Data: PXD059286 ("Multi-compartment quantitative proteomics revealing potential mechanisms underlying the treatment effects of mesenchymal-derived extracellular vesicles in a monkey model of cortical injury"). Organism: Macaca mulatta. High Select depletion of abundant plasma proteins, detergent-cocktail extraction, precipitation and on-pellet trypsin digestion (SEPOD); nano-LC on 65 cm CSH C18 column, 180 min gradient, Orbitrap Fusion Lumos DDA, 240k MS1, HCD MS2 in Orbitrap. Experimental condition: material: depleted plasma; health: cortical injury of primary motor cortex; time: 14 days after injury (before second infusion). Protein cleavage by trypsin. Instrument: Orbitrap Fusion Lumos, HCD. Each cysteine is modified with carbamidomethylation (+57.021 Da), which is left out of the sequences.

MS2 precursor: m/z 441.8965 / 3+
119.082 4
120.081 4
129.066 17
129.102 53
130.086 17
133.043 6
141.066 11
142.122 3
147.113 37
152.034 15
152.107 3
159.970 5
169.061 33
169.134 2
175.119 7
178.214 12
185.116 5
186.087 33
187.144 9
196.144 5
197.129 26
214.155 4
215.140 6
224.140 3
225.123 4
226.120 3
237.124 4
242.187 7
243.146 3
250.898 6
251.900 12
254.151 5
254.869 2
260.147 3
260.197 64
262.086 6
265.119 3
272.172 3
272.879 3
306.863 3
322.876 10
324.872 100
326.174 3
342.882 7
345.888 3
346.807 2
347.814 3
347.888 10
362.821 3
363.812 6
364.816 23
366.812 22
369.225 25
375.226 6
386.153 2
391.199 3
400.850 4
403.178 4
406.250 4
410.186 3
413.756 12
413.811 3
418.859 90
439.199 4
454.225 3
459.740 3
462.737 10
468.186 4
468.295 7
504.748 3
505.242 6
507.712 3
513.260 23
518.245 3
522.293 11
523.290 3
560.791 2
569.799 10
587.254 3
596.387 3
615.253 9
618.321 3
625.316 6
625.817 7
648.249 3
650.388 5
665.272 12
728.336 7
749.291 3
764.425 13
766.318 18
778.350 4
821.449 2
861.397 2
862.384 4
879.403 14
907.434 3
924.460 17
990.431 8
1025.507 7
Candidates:
- GQLTCNKFDLK: secure
Mods: only the fixed ones
Chemical formula: C57H94N16O18S
Calculated monoisotopic mass: 1322.6653 Da
Precursor error: +1.8 ppm
Intensity explained: 38%
Explained peaks: 260.197 (y2); 129.102 (y1-H2O); 147.113 (y1); 186.087 (b2); 169.061 (b2-NH3); 513.260 (y8++); 924.460 (y7); 130.086 (y1-NH3); 764.425 (y6); 522.293 (y4); 569.799 (y9++); 462.737 (y7++); 625.817 (y10-NH3++ isotope); 1025.507 (y8); 242.187 (y2-H2O); 625.316 (y10-NH3++); 133.043 (immonium C(cam)); 375.226 (y3); 505.242 (internal NKFD); 650.388 (y5); 403.178 (internal CNK); 120.081 (immonium F); 907.434 (y7-NH3); 504.748 (y8-NH3++); 391.199 (internal KFD); 454.225 (y7-NH3++); 560.791 (y9-H2O++)
Probably co-isolated: DSAHGFLKVPPR [z=3] - 175.119 (y1); 272.172 (y2); 369.225 (y3); 468.186 (b5); 468.295 (y4); 596.387 (y5); 615.253 (b6); 728.336 (b7)